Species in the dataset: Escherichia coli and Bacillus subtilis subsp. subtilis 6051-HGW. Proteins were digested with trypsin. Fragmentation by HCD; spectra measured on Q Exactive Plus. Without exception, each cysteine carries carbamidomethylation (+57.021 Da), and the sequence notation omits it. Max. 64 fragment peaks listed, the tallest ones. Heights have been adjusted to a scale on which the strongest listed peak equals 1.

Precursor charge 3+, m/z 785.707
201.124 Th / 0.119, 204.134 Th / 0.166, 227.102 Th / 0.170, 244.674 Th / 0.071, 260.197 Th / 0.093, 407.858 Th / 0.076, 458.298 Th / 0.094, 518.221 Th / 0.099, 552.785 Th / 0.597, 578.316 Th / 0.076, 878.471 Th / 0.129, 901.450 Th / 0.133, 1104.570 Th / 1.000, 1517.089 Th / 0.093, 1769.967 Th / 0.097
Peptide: GGTGVAFSWECVPEYQQAAIGK
Conf.: 60%
Interpreted peaks:
| m/z | ion |
|---|---|
| 204.134 | y(2) |
| 227.102 | internal PE |
| 518.221 | internal PEYQ |
| 552.785 | y(10)(2+) |
| 878.471 | y(8) |
| 1104.570 | y(10) |